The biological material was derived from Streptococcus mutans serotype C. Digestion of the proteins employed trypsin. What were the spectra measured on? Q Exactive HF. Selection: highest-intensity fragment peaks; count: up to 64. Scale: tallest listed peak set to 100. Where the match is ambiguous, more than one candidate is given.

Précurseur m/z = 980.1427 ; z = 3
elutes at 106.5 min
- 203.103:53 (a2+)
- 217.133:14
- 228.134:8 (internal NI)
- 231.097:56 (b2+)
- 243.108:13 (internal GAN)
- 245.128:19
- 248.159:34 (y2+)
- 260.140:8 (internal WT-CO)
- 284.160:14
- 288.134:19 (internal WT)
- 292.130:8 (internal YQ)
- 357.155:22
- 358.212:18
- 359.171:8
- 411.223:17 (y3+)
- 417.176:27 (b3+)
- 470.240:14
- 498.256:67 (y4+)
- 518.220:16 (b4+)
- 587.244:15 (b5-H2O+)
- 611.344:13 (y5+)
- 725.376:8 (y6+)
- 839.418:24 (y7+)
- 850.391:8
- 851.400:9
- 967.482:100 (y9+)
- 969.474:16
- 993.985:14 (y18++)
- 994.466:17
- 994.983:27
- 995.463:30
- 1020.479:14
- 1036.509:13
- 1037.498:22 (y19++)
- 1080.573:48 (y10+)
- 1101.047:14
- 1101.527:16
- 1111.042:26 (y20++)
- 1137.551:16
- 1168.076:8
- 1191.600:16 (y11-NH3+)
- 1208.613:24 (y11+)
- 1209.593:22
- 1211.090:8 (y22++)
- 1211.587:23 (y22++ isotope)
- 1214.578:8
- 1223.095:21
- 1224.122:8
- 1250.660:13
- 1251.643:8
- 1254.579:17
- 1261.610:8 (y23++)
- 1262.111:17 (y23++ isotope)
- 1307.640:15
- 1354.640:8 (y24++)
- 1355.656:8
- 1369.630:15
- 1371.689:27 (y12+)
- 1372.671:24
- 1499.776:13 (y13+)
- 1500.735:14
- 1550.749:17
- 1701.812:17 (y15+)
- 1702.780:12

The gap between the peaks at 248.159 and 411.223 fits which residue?
Between the peaks lies a gap of 163.064, matching tyrosine (Y), for which the residue mass is 163.063.

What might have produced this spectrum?
TEWTSIFSGLDSDKYQIGANNISYTK
Assignment confidence: 99%

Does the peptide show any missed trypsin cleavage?
1 missed, following K14.

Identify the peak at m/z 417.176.
It is b3+ at m/z 417.176: the first 3 residues (TEW), charge 1+.

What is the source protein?
Amino acid ABC transporter substrate-binding protein (IGS65_008915, A0AAX1K2E1), residues 76 to 101; number of other genes with the same peptide: 1.

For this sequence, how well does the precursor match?
The calculated m/z comes out at 980.1417, for an error of +1.0 ppm.